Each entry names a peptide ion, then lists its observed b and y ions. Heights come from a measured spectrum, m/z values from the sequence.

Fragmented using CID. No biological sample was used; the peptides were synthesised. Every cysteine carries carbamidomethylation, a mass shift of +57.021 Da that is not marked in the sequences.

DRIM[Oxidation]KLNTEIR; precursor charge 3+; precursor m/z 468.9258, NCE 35
```text
	175.119; 83 [y1]
	272.135; 83 [b2]
	288.203; 999 [y2]
	373.214; 250 [y6^2+]
	387.221; 416 [b6^2+]
	417.246; 166 [y3]
	437.261; 83 [y7^2+]
	518.293; 583 [y4]
	532.255; 333 [b4]
	559.287; 416 [b9^2+]
	615.829; 166 [b10^2+]
	632.336; 916 [y5]
	660.350; 333 [b5]
	745.420; 166 [y6]
```

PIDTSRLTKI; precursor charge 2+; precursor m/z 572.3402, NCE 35
```text
	211.144; 150 [b2]
	260.197; 90 [y2]
	326.171; 170 [b3]
	361.245; 40 [y3]
	392.222; 10 [b7^2+]
	409.758; 20 [y7^2+]
	427.219; 40 [b4]
	442.745; 50 [b8^2+]
	467.272; 150 [y8^2+]
	474.329; 40 [y4]
	506.793; 999 [b9^2+]
	514.251; 30 [b5]
	523.814; 120 [y9^2+]
	630.430; 40 [y5]
	670.352; 60 [b6]
	717.462; 70 [y6]
	783.436; 140 [b7]
	818.509; 190 [y7]
	884.484; 310 [b8]
	933.536; 549 [y8]
	1012.579; 30 [b9]
	1046.620; 50 [y9]
```

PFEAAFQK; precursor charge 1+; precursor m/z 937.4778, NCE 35
```text
	275.171; 30 [y2]
	374.171; 539 [b3]
	422.240; 420 [y3]
	445.208; 440 [b4]
	493.277; 330 [y4]
	516.245; 629 [b5]
	564.314; 539 [y5]
	663.314; 999 [b6]
	693.357; 300 [y6]
	791.372; 609 [b7]
	840.425; 100 [y7]
```

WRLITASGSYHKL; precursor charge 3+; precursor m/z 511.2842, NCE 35
```text
	199.132; 67 [y3^2+]
	260.197; 216 [y2]
	280.663; 50 [y4^2+]
	285.182; 67 [b4^2+]
	324.179; 150 [y5^2+]
	335.705; 133 [b5^2+]
	343.188; 117 [b2]
	352.690; 366 [y6^2+]
	371.224; 117 [b6^2+]
	396.206; 999 [y7^2+]
	397.256; 416 [y3]
	414.740; 150 [b7^2+]
	431.725; 400 [y8^2+]
	443.251; 83 [b8^2+]
	456.272; 100 [b3]
	482.248; 300 [y9^2+]
	486.767; 200 [b9^2+]
	538.790; 33 [y10^2+]
	560.319; 233 [y4]
	568.298; 67 [b10^2+]
	569.356; 366 [b4]
	595.332; 83 [y11^2+]
	636.828; 466 [b11^2+]
	647.351; 383 [y5]
	670.404; 450 [b5]
	673.383; 133 [y12^2+]
	700.875; 766 [b12^2+]
	704.373; 733 [y6]
	741.441; 699 [b6]
	791.405; 682 [y7]
	828.473; 133 [b7]
	862.442; 166 [y8]
	885.494; 83 [b8]
	963.489; 50 [y9]
	972.526; 33 [b9]
	1135.589; 50 [b10]
```

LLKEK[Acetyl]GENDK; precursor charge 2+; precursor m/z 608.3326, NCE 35
```text
	227.175; 30 [b2]
	262.140; 20 [y2]
	281.627; 30 [y5^2+]
	355.270; 20 [b3]
	376.183; 70 [y3]
	477.766; 20 [b8^2+]
	484.313; 110 [b4]
	495.249; 999 [y8^2+]
	505.225; 40 [y4]
	535.280; 50 [b9^2+]
	551.791; 280 [y9^2+]
	562.247; 250 [y5]
	654.419; 130 [b5]
	711.440; 20 [b6]
	732.352; 250 [y6]
	840.483; 70 [b7]
	861.395; 380 [y7]
	954.525; 40 [b8]
	989.490; 260 [y8]
	1069.552; 120 [b9]
```

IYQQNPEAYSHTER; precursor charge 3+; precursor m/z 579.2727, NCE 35
```text
	277.155; 241 [b2]
	315.154; 11 [y5^2+]
	396.685; 23 [y6^2+]
	405.209; 126 [y3]
	432.204; 46 [y7^2+]
	533.272; 46 [b4]
	542.268; 379 [y4]
	545.252; 413 [y9^2+]
	602.273; 230 [y10^2+]
	629.300; 46 [y5]
	647.315; 57 [b5]
	666.304; 436 [b11^2+]
	730.332; 999 [y12^2+]
	781.350; 11 [b13^2+]
	792.363; 34 [y6]
	811.863; 597 [y13^2+]
	863.401; 34 [y7]
	1089.496; 34 [y9]
```

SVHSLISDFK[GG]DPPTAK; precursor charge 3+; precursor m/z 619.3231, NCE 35
```text
	324.167; 40 [b3]
	411.199; 20 [b4]
	416.250; 20 [y4]
	435.738; 110 [y7^2+]
	509.272; 240 [y8^2+]
	513.303; 999 [y5]
	524.283; 60 [b5]
	566.785; 40 [y9^2+]
	610.301; 120 [y10^2+]
	628.330; 90 [y6]
	637.367; 100 [b6]
	666.843; 20 [y11^2+]
	672.333; 480 [b11^2+]
	720.859; 30 [b12^2+]
	723.385; 30 [y12^2+]
	724.399; 70 [b7]
	766.901; 120 [y13^2+]
	819.910; 40 [b14^2+]
	835.431; 140 [y14^2+]
	839.426; 110 [b8]
	855.428; 70 [b15^2+]
	870.468; 40 [y7]
	986.494; 80 [b9]
```